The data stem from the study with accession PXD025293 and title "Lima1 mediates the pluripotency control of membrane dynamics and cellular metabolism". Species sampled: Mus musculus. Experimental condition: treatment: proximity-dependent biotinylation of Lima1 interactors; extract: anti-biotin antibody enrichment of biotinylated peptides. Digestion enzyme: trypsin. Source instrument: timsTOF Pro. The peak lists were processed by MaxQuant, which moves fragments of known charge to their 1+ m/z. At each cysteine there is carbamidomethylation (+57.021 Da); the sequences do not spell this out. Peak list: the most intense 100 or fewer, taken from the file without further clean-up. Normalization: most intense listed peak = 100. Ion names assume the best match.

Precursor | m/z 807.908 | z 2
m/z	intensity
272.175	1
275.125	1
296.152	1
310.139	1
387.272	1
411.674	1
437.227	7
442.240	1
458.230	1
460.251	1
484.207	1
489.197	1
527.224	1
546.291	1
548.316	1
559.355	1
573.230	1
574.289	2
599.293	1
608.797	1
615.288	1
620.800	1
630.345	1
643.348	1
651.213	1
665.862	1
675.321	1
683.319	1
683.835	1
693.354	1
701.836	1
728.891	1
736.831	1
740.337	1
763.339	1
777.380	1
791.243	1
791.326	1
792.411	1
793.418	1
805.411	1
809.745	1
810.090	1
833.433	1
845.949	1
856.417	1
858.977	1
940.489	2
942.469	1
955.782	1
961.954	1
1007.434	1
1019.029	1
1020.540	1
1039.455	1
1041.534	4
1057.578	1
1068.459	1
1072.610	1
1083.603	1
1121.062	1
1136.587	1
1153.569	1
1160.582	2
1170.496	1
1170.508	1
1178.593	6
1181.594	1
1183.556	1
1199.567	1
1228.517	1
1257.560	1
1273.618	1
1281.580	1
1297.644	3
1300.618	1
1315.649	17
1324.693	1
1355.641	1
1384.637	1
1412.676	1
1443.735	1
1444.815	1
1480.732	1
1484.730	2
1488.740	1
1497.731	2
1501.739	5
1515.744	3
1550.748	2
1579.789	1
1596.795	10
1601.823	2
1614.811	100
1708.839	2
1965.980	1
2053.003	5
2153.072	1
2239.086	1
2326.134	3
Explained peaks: 387.272 y3 +LRV, 630.345 y5 +NE, 793.418 y6 +Y, 940.489 y7 +F, 1041.534 y8 +T, 1178.593 y9 +H, 1315.649 y10 +H, 1501.739 y11 +W, 437.227 b3 +IWH, 574.289 b4 +H, 1497.731 b11, 1160.582 y9-H2O, 1297.644 y10-H2O, 1480.732 b11-NH3, 272.175 a2, 546.291 a4, 1614.811 p
Peptide call: IWHHTFYNELRV [very high, 99%]
Modified residues: none; Calculated mass: 1613.8103 Da; Cleavages seen: 9 of 11; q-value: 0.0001; Precursor neutral mass: 1613.801 Da